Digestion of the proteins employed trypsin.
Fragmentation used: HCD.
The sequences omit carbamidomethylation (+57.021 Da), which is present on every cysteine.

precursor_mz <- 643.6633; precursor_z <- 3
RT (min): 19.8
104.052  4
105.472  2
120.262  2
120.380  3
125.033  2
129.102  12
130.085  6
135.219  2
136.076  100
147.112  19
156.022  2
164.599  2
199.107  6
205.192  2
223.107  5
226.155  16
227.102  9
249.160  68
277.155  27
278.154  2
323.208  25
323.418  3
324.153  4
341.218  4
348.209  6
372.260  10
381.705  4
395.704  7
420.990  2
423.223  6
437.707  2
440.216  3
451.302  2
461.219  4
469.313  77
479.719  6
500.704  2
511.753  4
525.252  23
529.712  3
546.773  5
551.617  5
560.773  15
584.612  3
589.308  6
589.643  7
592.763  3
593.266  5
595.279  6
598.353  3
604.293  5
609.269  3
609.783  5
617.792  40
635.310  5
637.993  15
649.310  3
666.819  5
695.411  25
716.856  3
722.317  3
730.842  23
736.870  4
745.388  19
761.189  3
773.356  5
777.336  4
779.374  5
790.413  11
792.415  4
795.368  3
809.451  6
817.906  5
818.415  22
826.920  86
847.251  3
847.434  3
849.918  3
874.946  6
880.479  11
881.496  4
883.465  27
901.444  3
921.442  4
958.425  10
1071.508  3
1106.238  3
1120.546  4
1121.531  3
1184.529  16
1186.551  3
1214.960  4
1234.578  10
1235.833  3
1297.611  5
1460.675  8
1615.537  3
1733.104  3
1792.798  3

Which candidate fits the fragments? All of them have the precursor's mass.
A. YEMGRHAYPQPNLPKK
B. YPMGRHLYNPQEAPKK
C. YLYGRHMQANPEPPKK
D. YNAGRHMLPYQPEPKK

(C)
Matches among the b and y ions: 4 for A, 4 for B, 24 for C and 5 for D.

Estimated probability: 0.99
Peak assignments: 104.052 immonium M | 129.102 y1-H2O | 130.085 y1-NH3 | 136.076 immonium Y | 147.112 y1 | 199.107 internal PE-CO | 226.155 internal PK | 227.102 internal PE | 249.160 a2 | 277.155 b2 | 323.208 internal PPK | 324.153 internal PEP | 348.209 y6++ | 372.260 y3 | 395.704 b6++ | 440.216 b3 | 451.302 y4-H2O | 461.219 b7++ | 469.313 y4 | 525.252 b8++ | 551.617 y14+++ | 560.773 b9++ | 589.308 y15+++ | 589.643 y15+++ isotope | 598.353 y5 | 617.792 b10++ | 637.993 precursor-NH3+++ | 695.411 y6 | 722.317 b12-NH3++ | 730.842 b12++ | 736.870 y13-NH3++ | 745.388 y13++ | 779.374 b13++ | 792.415 y7-NH3 | 809.451 y7 | 817.906 y14-H2O++ | 818.415 y14-NH3++ | 826.920 y14++ | 874.946 y15-NH3++ | 880.479 y8 | 883.465 y15++ | 921.442 b7 | 1120.546 b9 | 1234.578 b10 | 1460.675 b12